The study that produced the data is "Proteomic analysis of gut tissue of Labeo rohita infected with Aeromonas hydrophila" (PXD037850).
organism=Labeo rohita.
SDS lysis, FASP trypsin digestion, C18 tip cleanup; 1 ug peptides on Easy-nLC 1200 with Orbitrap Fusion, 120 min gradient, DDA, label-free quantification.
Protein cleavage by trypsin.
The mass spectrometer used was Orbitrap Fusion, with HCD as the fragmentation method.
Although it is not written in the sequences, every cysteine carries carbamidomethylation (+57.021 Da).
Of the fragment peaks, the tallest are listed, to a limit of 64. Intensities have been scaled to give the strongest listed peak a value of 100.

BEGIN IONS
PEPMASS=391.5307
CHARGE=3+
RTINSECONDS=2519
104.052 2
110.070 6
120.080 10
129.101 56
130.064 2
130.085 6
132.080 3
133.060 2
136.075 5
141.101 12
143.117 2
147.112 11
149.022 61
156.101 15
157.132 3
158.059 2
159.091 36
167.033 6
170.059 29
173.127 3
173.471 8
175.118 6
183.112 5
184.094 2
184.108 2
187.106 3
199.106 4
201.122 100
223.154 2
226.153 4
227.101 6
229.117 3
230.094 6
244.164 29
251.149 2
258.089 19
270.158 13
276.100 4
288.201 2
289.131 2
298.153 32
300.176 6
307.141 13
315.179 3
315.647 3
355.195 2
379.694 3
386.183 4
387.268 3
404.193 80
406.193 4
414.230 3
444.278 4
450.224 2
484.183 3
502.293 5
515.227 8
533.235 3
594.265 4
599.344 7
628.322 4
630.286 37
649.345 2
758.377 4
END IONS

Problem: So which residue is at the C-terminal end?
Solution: The residue is lysine (K).

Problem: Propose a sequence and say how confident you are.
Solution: {"DIWKPEPCK": "99%"}

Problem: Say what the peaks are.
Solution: 129.101 = y1-H2O, 130.085 = y1-NH3, 147.112 = y1, 159.091 = imm. W, 199.106 = PE-CO internal, 201.122 = a2, 226.153 = KP internal, 227.101 = PE internal, 229.117 = b2, 230.094 = PC-CO internal, 258.089 = PC internal, 289.131 = y2-H2O, 307.141 = y2, 315.179 = WK internal, 315.647 = y5++, 355.195 = KPE internal, 379.694 = y6++, 386.183 = y3-H2O, 404.193 = y3, 484.183 = PEPC internal, 515.227 = y4-H2O, 533.235 = y4, 630.286 = y5, 758.377 = y6

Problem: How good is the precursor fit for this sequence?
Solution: The theoretical value, m/z 391.5305, yields a relative error of +0.6 ppm.